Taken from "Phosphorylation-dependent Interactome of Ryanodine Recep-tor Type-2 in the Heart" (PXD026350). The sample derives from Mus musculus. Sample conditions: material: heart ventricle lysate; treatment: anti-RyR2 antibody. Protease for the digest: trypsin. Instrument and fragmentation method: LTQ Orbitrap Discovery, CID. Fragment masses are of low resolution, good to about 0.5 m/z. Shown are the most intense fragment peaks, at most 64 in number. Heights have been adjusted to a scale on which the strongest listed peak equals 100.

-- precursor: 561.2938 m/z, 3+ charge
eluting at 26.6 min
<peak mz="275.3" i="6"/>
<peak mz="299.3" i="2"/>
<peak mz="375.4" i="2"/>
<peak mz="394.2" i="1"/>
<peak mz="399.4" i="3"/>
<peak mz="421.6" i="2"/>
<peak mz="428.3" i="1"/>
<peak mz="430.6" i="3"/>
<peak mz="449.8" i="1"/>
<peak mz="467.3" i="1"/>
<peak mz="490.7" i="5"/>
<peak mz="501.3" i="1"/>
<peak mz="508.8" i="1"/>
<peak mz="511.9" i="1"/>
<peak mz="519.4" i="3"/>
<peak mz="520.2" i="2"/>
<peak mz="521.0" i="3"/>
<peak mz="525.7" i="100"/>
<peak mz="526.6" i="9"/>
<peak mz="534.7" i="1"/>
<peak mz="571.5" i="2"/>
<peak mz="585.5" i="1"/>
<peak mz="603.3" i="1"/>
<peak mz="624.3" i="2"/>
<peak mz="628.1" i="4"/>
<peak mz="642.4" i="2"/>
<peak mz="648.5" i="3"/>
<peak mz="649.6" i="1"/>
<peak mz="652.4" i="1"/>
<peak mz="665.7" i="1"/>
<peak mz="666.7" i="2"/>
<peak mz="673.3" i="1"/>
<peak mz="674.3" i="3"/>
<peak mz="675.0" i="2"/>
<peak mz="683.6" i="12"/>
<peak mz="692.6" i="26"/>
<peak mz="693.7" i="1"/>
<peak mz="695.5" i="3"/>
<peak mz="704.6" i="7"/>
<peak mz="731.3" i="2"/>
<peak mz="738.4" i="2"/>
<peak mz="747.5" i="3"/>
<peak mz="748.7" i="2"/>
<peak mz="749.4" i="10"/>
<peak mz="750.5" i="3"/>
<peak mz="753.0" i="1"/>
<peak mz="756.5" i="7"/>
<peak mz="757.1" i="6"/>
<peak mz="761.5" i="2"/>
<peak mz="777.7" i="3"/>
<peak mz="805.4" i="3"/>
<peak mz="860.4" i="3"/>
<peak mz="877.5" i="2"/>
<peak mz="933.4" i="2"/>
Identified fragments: 275.3 = y2, 519.4 = y4, 648.5 = y5, 749.4 = y6, 521.0 = y8^2, 692.6 = y11^2, 756.5 = y12^2, 299.3 = b2, 642.4 = b5, 805.4 = b6, 860.4 = y7-NH3, 683.6 = y11-H2O^2, 747.5 = y12-H2O^2, 695.5 = b11-H2O^2, 649.6 = y5 M+1, 750.5 = y6 M+1
Top candidate: (cam)-IKELTYQTEEDKK (0.90)
Elemental formula: C73H120N18O27 | Source protein: Myosin-6 (Myh6, Q02566) | Location: 1849-1861 | Precursor neutral mass: 1680.860 Da | Order taken from the database: E3-T5, E10-D11